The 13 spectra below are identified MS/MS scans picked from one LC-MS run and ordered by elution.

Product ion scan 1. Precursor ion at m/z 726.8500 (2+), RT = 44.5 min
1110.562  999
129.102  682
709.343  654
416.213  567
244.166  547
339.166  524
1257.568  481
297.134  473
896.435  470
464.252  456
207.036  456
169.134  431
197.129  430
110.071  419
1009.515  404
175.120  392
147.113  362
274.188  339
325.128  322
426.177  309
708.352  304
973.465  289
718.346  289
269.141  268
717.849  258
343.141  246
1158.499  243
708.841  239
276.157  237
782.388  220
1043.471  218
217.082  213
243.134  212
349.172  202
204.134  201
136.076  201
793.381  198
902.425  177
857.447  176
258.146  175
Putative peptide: [+42.0106]-YHTINGHNAEVR, probability 0.99
Precursor mass error: -3.5 ppm
Fragment ions:
  175.120 y1 +R
  274.188 y2 +V
  782.388 y7
  896.435 y8 +N
  1009.515 y9 +I
  1110.562 y10 +T
  343.141 b2 +[+42.0106]-YH
  708.352 y6-NH3
  325.128 b2-H2O
  426.177 b3-H2O
  717.849 prec-H2O^2
  718.346 prec-NH3^2
  110.071 immonium H
  136.076 immonium Y

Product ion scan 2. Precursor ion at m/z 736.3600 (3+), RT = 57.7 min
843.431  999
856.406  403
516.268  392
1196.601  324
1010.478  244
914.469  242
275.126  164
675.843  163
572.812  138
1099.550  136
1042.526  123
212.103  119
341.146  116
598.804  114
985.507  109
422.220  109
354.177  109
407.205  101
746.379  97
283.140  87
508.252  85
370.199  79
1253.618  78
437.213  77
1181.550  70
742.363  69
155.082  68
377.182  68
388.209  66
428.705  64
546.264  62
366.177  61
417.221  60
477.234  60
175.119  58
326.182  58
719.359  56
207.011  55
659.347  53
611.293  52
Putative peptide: HHLQPENPGPGGAAPSLEQNR as its M+1 isotope, probability 0.90
Fragment ions:
  175.119 y1 +R
  417.221 y3 +QN
  546.264 y4 +E
  659.347 y5 +L
  746.379 y6 +S
  843.431 y7 +P
  422.220 y7^2
  914.469 y8 +A
  985.507 y9 +A
  1042.526 y10 +G
  1099.550 y11 +G
  1196.601 y12 +P
  598.804 y12^2
  1253.618 y13 +G
  675.843 y14^2 +P
  275.126 b2 +HH
  388.209 b3 +L
  516.268 b4 +Q
  742.363 b6 +PE
  856.406 b7 +N
  428.705 b7^2
  477.234 b8^2 +P
  1010.478 b9 +G
  611.293 b12^2 +PGG
  370.199 b3-H2O
  155.082 int PG
  212.103 int NP
  283.140 int PGGA
  341.146 int PEN
  354.177 int PGGAA
  366.177 int NPGP
  437.213 int PGPGGA

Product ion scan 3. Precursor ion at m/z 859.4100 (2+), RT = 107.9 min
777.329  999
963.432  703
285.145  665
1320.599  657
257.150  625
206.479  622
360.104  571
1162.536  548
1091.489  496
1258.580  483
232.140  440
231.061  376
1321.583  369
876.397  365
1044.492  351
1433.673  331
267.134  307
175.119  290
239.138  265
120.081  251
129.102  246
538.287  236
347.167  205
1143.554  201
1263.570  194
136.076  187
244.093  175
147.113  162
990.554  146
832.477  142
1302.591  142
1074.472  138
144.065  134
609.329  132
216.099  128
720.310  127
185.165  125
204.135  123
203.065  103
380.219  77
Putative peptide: [+42.0106]-EILGTAQSVGC[+57.0215]NVDGR, probability 0.99
Precursor mass error: -2.7 ppm
Fragment ions:
  175.119 y1 +R
  232.140 y2 +G
  347.167 y3 +D
  720.310 y6 +C[+57.0215]NV
  777.329 y7 +G
  876.397 y8 +V
  963.432 y9 +S
  1091.489 y10 +Q
  1162.536 y11 +A
  1263.570 y12 +T
  1320.599 y13 +G
  1433.673 y14 +L
  285.145 b2 +[+42.0106]-EI
  1074.472 y10-NH3
  1302.591 y13-H2O
  267.134 b2-H2O
  380.219 b3-H2O
  538.287 b5-H2O
  609.329 b6-H2O
  144.065 a1
  257.150 a2
  216.099 int QS

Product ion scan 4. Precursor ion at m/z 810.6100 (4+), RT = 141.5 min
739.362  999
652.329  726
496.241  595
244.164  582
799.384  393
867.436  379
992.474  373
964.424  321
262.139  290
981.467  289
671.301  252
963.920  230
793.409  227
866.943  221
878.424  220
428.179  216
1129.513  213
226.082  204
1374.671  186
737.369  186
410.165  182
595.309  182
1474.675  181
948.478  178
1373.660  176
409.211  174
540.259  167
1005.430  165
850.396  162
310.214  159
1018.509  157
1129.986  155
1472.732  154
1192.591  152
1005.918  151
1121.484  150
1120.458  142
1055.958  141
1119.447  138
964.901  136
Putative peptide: MTVAHMWFDNQIHEADTTENQSGVSFDK as its M+1 isotope, probability 0.85
Fragment ions:
  262.139 y2 +DK
  409.211 y3 +F
  496.241 y4 +S
  595.309 y5 +V
  652.329 y6 +G
  739.362 y7 +S
  867.436 y8 +Q
  981.467 y9 +N
  540.259 b5
  671.301 b6 +M
  1474.675 b12
  963.920 b16^2
  850.396 y8-NH3
  964.424 y9-NH3
  1005.430 b17-H2O^2
  1005.918 b17-NH3^2
  1055.958 b18-H2O^2

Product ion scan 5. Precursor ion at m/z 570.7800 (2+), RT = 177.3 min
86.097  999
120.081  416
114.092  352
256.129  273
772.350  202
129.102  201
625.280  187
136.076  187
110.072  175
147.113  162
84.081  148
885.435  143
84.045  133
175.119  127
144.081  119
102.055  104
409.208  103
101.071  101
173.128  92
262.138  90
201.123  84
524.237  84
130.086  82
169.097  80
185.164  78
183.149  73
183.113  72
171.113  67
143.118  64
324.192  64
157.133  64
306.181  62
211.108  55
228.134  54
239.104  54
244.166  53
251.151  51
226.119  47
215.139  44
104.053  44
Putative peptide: [+42.0106]-VNLFTDFDK, probability 0.99
Precursor mass error: -3.9 ppm
Fragment ions:
  147.113 y1 +K
  262.138 y2 +D
  409.208 y3 +F
  524.237 y4 +D
  625.280 y5 +T
  772.350 y6 +F
  885.435 y7 +L
  256.129 b2 +[+42.0106]-VN
  129.102 y1-H2O
  130.086 y1-NH3
  239.104 b2-NH3
  114.092 a1
  228.134 a2
  84.081 immonium K-NH3
  86.097 immonium L/I
  120.081 immonium F

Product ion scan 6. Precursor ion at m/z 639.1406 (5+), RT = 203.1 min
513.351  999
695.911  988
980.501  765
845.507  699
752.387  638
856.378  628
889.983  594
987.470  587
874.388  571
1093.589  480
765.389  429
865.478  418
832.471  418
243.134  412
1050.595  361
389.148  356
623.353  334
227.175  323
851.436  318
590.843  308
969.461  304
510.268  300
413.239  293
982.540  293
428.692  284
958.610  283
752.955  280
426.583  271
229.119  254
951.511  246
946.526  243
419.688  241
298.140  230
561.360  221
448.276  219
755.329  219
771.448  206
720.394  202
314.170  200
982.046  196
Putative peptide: [+42.0106]-KDGNASGTTLLEALDC[+57.0215]ILPPTRPTDKPLR, probability 0.90
Precursor mass error: +0.3 ppm
Fragment ions:
  513.351 y4
  590.843 y10^2
  426.583 y11^3 +P
  695.911 y12^2 +L
  832.471 y14^2 +C[+57.0215]I
  889.983 y15^2 +D
  946.526 y16^2 +L
  982.046 y17^2 +A
  874.388 b9
  987.470 b10 +L
  755.329 b8-H2O
  856.378 b9-H2O
  428.692 b9-H2O^2
  969.461 b10-H2O
  227.175 int LL
  229.119 int LD
  243.134 int LE
  314.170 int LEA
  389.148 int LDC[+57.0215]
  982.540 y17^2+i

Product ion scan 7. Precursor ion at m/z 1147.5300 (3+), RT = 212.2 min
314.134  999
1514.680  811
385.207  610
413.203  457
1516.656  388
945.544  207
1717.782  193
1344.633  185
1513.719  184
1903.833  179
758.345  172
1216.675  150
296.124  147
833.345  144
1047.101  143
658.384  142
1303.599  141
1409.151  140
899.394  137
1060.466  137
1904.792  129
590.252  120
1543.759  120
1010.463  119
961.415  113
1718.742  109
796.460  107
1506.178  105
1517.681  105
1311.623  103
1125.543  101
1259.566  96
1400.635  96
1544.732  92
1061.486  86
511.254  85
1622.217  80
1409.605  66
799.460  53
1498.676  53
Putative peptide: PTDVPDQGLLC[+57.0215]DLLWSDPDKDVQGWGENDR, probability 0.90
Precursor mass error: +1.6 ppm
Fragment ions:
  590.252 y5
  833.345 y7 +GW
  961.415 y8 +Q
  1060.466 y9 +V
  1303.599 y11 +KD
  758.345 y13^2 +PD
  1903.833 y16 +WSD
  1259.566 y21^2
  1344.633 y23^2 +GL
  1514.680 y26^2 +PDQ
  314.134 b3 +PTD
  413.203 b4 +V
  1400.635 y12-H2O
  1498.676 y13-NH3
  1506.178 y26-NH3^2
  296.124 b3-H2O
  385.207 a4
  511.254 int PDQGL

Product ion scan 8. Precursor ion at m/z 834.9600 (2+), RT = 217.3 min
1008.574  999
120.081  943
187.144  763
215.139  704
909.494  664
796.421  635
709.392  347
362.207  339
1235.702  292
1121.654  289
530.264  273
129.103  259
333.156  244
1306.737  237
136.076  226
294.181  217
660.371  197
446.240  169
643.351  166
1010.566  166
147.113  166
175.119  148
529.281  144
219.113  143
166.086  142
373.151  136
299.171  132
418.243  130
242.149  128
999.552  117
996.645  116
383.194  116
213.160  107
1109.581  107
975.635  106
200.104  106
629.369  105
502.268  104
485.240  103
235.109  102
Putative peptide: TLFANIVLSGGSTLFK as its M+1 isotope, probability 0.90
Fragment ions:
  147.113 y1 +K
  294.181 y2 +F
  709.392 y7
  796.421 y8 +S
  1008.574 y10 +VL
  1121.654 y11 +I
  1235.702 y12 +N
  1306.737 y13 +A
  215.139 b2 +TL
  362.207 b3 +F
  660.371 b6 +ANI
  129.103 y1-H2O
  529.281 b5-H2O
  530.264 b5-NH3
  643.351 b6-NH3
  999.552 b10-NH3
  187.144 a2
  213.160 int IV
  219.113 int FA
  299.171 int ANI
  333.156 int FAN
  446.240 int LFAN
  120.081 immonium F

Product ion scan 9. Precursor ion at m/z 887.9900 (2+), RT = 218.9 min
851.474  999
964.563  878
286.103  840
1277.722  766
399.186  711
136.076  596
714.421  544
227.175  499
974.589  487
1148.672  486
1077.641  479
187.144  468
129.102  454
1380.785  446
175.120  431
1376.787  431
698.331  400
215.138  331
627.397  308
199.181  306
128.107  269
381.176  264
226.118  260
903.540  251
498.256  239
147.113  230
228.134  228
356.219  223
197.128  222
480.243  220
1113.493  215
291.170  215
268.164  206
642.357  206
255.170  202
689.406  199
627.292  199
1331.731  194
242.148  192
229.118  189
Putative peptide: [+42.0106]-ENIVEAIIHSPELIR, probability 0.99
Precursor mass error: +1.7 ppm
Fragment ions:
  175.120 y1 +R
  714.421 y6
  851.474 y7 +H
  964.563 y8 +I
  1077.641 y9 +I
  1148.672 y10 +A
  1277.722 y11 +E
  1376.787 y12 +V
  286.103 b2 +[+42.0106]-EN
  399.186 b3 +I
  498.256 b4 +V
  627.292 b5 +E
  698.331 b6 +A
  381.176 b3-H2O
  480.243 b4-H2O
  199.181 int II-CO
  227.175 int II
  228.134 int NI
  229.118 int VE
  356.219 int ELI

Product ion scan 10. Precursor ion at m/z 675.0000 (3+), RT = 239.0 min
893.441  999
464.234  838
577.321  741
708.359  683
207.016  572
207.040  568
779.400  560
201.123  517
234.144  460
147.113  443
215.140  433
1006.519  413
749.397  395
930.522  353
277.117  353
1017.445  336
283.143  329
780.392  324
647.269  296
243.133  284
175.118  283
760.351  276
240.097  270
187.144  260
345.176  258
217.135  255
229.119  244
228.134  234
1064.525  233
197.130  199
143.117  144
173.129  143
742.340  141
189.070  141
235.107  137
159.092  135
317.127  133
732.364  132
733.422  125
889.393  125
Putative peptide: MGLEDTLEQLNAMITESK, probability 0.99
Precursor mass error: +6.5 ppm
Fragment ions:
  147.113 y1 +K
  234.144 y2 +S
  464.234 y4 +TE
  577.321 y5 +I
  708.359 y6 +M
  779.400 y7 +A
  893.441 y8 +N
  1006.519 y9 +L
  189.070 b2 +MG
  647.269 b6
  760.351 b7 +L
  889.393 b8 +E
  1017.445 b9 +Q
  345.176 y3-H2O
  742.340 b7-H2O
  187.144 int TL-CO
  197.130 int TL-H2O
  215.140 int TL
  228.134 int LN
  243.133 int LE
  317.127 int NAM

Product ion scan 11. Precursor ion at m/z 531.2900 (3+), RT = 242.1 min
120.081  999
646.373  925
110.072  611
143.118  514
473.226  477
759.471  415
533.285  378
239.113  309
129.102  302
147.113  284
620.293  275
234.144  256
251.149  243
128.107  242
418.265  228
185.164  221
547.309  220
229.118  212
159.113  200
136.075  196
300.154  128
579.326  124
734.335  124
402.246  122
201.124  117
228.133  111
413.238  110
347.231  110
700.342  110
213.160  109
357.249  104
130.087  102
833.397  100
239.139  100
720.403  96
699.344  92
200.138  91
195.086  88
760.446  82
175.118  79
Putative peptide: [+42.0106]-LTTDFNVIVEALSK, probability 0.99
Precursor mass error: -1.5 ppm
Fragment ions:
  147.113 y1 +K
  234.144 y2 +S
  347.231 y3 +L
  418.265 y4 +A
  547.309 y5 +E
  646.373 y6 +V
  759.471 y7 +I
  473.226 b4
  620.293 b5 +F
  734.335 b6 +N
  833.397 b7 +V
  129.102 y1-H2O
  130.087 y1-NH3
  201.124 y4-NH3^2
  239.139 b2-H2O
  128.107 a1
  185.164 int VI-CO
  213.160 int VI
  229.118 int VE
  300.154 int VEA
  413.238 int IVEA
  120.081 immonium F

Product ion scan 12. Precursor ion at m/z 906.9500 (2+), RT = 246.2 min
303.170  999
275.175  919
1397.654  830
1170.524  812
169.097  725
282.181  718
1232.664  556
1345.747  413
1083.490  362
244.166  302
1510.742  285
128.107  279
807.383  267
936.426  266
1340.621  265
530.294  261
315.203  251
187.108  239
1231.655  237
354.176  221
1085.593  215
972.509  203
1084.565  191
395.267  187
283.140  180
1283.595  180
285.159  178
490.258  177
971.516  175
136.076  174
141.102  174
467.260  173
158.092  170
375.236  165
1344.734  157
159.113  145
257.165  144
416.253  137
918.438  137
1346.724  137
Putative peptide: [+42.0106]-LFIGGLSFETTDDSLR, probability 0.99
Precursor mass error: -4.8 ppm
Fragment ions:
  375.236 y3 +SLR
  490.258 y4 +D
  807.383 y7 +TTD
  936.426 y8 +E
  1083.490 y9 +F
  1170.524 y10 +S
  1283.595 y11 +L
  1340.621 y12 +G
  1397.654 y13 +G
  1510.742 y14 +I
  303.170 b2 +[+42.0106]-LF
  416.253 b3 +I
  530.294 b5 +GG
  158.092 y1-NH3
  285.159 b2-H2O
  128.107 a1
  275.175 a2

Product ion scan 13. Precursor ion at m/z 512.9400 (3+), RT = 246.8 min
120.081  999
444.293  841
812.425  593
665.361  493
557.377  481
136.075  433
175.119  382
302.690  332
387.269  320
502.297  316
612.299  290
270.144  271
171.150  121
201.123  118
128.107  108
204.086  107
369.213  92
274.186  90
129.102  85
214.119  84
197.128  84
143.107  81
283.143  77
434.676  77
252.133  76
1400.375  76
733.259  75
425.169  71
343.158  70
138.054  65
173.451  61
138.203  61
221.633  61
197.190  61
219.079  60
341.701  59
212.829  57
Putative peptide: [+42.0106]-INVNEIFYDLVR, probability 0.99
Precursor mass error: -0.1 ppm
Fragment ions:
  175.119 y1 +R
  274.186 y2 +V
  387.269 y3 +L
  502.297 y4 +D
  665.361 y5 +Y
  812.425 y6 +F
  270.144 b2 +[+42.0106]-IN
  369.213 b3 +V
  612.299 b5 +NE
  252.133 b2-H2O
  128.107 a1
  214.119 int NV
  343.158 int VNE
  120.081 immonium F
  136.075 immonium Y

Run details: Biological source: Homo sapiens. The sample: strain: OVISE; material: cultured cells; genotype: ARID1A mutant with tet-inducible wild-type ARID1A; treatment: vehicle (DMSO); time: 96 h; medium: RPMI 1640 with 10% fetal calf serum. For digestion, trypsin was used. Fragmentation was carried out by HCD.